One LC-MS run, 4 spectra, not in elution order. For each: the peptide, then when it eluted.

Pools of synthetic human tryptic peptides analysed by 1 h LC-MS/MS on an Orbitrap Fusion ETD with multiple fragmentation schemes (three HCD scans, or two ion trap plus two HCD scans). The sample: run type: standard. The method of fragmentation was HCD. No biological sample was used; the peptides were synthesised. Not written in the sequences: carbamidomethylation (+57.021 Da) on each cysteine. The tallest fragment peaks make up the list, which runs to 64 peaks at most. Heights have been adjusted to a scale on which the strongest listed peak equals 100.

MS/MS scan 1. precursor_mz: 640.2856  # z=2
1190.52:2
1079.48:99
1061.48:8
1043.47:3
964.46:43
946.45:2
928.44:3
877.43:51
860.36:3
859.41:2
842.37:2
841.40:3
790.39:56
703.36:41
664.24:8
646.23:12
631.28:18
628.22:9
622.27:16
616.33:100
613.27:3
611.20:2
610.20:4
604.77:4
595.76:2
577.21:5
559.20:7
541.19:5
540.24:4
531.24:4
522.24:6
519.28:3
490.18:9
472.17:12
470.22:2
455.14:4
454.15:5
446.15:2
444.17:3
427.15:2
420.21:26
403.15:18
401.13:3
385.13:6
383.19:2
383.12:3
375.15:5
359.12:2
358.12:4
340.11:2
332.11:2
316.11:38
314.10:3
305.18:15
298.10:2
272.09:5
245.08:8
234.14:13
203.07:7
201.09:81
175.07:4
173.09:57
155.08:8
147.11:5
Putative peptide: AEDSSSSPVDASK
Posterior probability: 0.99
Explained peaks:
1190.52:2 (y12-H2O)
1079.48:99 (y11)
1061.48:8 (y11-H2O)
1043.47:3 (?)
964.46:43 (y10)
946.45:2 (y10-H2O)
928.44:3 (?)
877.43:51 (y9)
860.36:3 (b9)
859.41:2 (y9-H2O)
842.37:2 (?)
841.40:3 (?)
790.39:56 (y8)
703.36:41 (y7)
664.24:8 (b7)
646.23:12 (b7-H2O)
631.28:18 (p-H2O^2+)
628.22:9 (?)
622.27:16 (?)
616.33:100 (y6)
613.27:3 (?)
611.20:2 (?)
610.20:4 (?)
604.77:4 (y12^2+)
595.76:2 (y12-H2O^2+)
577.21:5 (b6)
559.20:7 (b6-H2O)
541.19:5 (?)
540.24:4 (y11^2+)
531.24:4 (y11-H2O^2+)
522.24:6 (?)
519.28:3 (y5)
490.18:9 (b5)
472.17:12 (b5-H2O)
470.22:2 (internal PVDAS)
455.14:4 (?)
454.15:5 (?)
446.15:2 (?)
444.17:3 (?)
427.15:2 (?)
420.21:26 (y4)
403.15:18 (b4)
401.13:3 (?)
385.13:6 (b4-H2O)
383.19:2 (internal PVDA)
383.12:3 (?)
375.15:5 (a4)
359.12:2 (?)
358.12:4 (?)
340.11:2 (?)
332.11:2 (internal EDS)
316.11:38 (b3)
314.10:3 (internal EDS-H2O)
305.18:15 (y3)
298.10:2 (b3-H2O)
272.09:5 (?)
245.08:8 (internal ED)
234.14:13 (y2)
203.07:7 (internal DS)
201.09:81 (b2)
175.07:4 (internal SS)
173.09:57 (a2)
155.08:8 (?)
147.11:5 (y1)
RT: 14.6 min

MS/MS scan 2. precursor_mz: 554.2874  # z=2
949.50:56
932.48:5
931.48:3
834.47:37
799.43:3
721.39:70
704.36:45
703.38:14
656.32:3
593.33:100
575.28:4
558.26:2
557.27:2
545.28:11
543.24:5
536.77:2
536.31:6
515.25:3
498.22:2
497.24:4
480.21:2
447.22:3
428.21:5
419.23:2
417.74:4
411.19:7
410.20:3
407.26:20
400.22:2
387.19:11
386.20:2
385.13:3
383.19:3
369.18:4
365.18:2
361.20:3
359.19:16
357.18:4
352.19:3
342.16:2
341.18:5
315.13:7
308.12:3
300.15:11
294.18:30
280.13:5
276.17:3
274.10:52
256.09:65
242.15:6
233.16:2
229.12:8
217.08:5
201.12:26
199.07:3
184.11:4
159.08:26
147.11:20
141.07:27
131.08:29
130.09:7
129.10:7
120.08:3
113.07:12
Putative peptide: GTDLQGELFK
Posterior probability: 0.99
Explained peaks:
949.50:56 (y8)
932.48:5 (y8-NH3)
931.48:3 (y8-H2O)
834.47:37 (y7)
799.43:3 (?)
721.39:70 (y6)
704.36:45 (y6-NH3)
703.38:14 (y6-H2O)
656.32:3 (?)
593.33:100 (y5)
575.28:4 (?)
558.26:2 (?)
557.27:2 (?)
545.28:11 (p-H2O^2+)
543.24:5 (?)
536.77:2 (?)
536.31:6 (y4)
515.25:3 (b5)
498.22:2 (b5-NH3)
497.24:4 (b5-H2O)
480.21:2 (?)
447.22:3 (internal GELF)
428.21:5 (internal LQGE)
419.23:2 (?)
417.74:4 (y7^2+)
411.19:7 (?)
410.20:3 (?)
407.26:20 (y3)
400.22:2 (?)
387.19:11 (b4)
386.20:2 (?)
385.13:3 (?)
383.19:3 (?)
369.18:4 (b4-H2O)
365.18:2 (?)
361.20:3 (y6^2+)
359.19:16 (a4)
357.18:4 (internal DLQ)
352.19:3 (y6-H2O^2+)
342.16:2 (?)
341.18:5 (?)
315.13:7 (internal QGE)
308.12:3 (?)
300.15:11 (internal GEL)
294.18:30 (y2)
280.13:5 (?)
276.17:3 (y2-H2O)
274.10:52 (b3)
256.09:65 (b3-H2O)
242.15:6 (internal LQ)
233.16:2 (?)
229.12:8 (internal DL)
217.08:5 (internal TD)
201.12:26 (internal DL-CO)
199.07:3 (internal TD-H2O)
184.11:4 (?)
159.08:26 (b2)
147.11:20 (y1)
141.07:27 (b2-H2O)
131.08:29 (a2)
130.09:7 (y1-NH3)
129.10:7 (y1-H2O)
120.08:3 (F immonium)
113.07:12 (?)
RT: 37.8 min

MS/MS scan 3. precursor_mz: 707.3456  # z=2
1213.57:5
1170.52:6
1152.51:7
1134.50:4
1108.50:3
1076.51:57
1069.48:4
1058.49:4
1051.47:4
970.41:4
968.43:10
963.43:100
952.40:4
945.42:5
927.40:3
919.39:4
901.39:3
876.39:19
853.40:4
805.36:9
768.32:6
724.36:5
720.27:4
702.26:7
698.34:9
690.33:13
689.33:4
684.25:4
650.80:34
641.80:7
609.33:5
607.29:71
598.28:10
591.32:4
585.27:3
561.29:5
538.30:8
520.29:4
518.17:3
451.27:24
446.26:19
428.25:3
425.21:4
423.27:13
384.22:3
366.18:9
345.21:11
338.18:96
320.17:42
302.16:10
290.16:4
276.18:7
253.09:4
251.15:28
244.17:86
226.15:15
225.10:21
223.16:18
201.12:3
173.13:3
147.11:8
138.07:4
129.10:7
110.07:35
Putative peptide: ISHLSADEDTTPK
Posterior probability: 0.99
Explained peaks:
1213.57:5 (y11)
1170.52:6 (b11)
1152.51:7 (b11-H2O)
1134.50:4 (?)
1108.50:3 (?)
1076.51:57 (y10)
1069.48:4 (b10)
1058.49:4 (y10-H2O)
1051.47:4 (b10-H2O)
970.41:4 (?)
968.43:10 (b9)
963.43:100 (y9)
952.40:4 (?)
945.42:5 (y9-H2O)
927.40:3 (?)
919.39:4 (?)
901.39:3 (?)
876.39:19 (y8)
853.40:4 (b8)
805.36:9 (y7)
768.32:6 (?)
724.36:5 (b7)
720.27:4 (?)
702.26:7 (?)
698.34:9 (p-H2O^2+)
690.33:13 (y6)
689.33:4 (?)
684.25:4 (?)
650.80:34 (y12^2+)
641.80:7 (y12-H2O^2+)
609.33:5 (b6)
607.29:71 (y11^2+)
598.28:10 (y11-H2O^2+)
591.32:4 (b6-H2O)
585.27:3 (?)
561.29:5 (y5)
538.30:8 (b5)
520.29:4 (b5-H2O)
518.17:3 (?)
451.27:24 (b4)
446.26:19 (y4)
428.25:3 (y4-H2O)
425.21:4 (internal SHLS)
423.27:13 (a4)
384.22:3 (?)
366.18:9 (?)
345.21:11 (y3)
338.18:96 (b3)
320.17:42 (b3-H2O)
302.16:10 (?)
290.16:4 (?)
276.18:7 (?)
253.09:4 (?)
251.15:28 (internal HL)
244.17:86 (y2)
226.15:15 (y2-H2O)
225.10:21 (internal SH)
223.16:18 (internal HL-CO)
201.12:3 (b2)
173.13:3 (a2)
147.11:8 (y1)
138.07:4 (?)
129.10:7 (y1-H2O)
110.07:35 (H immonium)
RT: 19.2 min

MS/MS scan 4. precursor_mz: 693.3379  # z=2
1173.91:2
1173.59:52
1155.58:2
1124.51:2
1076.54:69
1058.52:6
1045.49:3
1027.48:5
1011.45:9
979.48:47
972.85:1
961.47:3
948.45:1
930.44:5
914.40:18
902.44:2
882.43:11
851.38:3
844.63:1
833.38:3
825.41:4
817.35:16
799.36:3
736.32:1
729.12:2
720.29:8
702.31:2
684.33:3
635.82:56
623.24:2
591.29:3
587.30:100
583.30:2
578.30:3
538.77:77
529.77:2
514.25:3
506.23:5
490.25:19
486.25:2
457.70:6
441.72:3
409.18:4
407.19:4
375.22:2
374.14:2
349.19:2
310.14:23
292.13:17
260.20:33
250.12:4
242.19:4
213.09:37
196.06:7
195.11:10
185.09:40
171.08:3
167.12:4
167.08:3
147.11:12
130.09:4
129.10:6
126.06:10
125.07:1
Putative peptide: DPPPPGPHSEDLK
Posterior probability: 0.99
Explained peaks:
1173.91:2 (?)
1173.59:52 (y11)
1155.58:2 (y11-H2O)
1124.51:2 (?)
1076.54:69 (y10)
1058.52:6 (y10-H2O)
1045.49:3 (?)
1027.48:5 (?)
1011.45:9 (b10)
979.48:47 (y9)
972.85:1 (?)
961.47:3 (y9-H2O)
948.45:1 (?)
930.44:5 (?)
914.40:18 (?)
902.44:2 (?)
882.43:11 (y8)
851.38:3 (?)
844.63:1 (?)
833.38:3 (?)
825.41:4 (y7)
817.35:16 (?)
799.36:3 (?)
736.32:1 (?)
729.12:2 (?)
720.29:8 (?)
702.31:2 (?)
684.33:3 (p-H2O^2+)
635.82:56 (y12^2+)
623.24:2 (?)
591.29:3 (y5)
587.30:100 (y11^2+)
583.30:2 (internal PPPGPH)
578.30:3 (y11-H2O^2+)
538.77:77 (y10^2+)
529.77:2 (y10-H2O^2+)
514.25:3 (?)
506.23:5 (b10^2+)
490.25:19 (y9^2+)
486.25:2 (internal PPGPH)
457.70:6 (?)
441.72:3 (y8^2+)
409.18:4 (?)
407.19:4 (b4)
375.22:2 (y3)
374.14:2 (?)
349.19:2 (internal PPPG)
310.14:23 (b3)
292.13:17 (b3-H2O)
260.20:33 (y2)
250.12:4 (?)
242.19:4 (y2-H2O)
213.09:37 (b2)
196.06:7 (?)
195.11:10 (internal PP)
185.09:40 (a2)
171.08:3 (?)
167.12:4 (internal PP-CO)
167.08:3 (?)
147.11:12 (y1)
130.09:4 (y1-NH3)
129.10:6 (y1-H2O)
126.06:10 (?)
125.07:1 (?)
RT: 19.5 min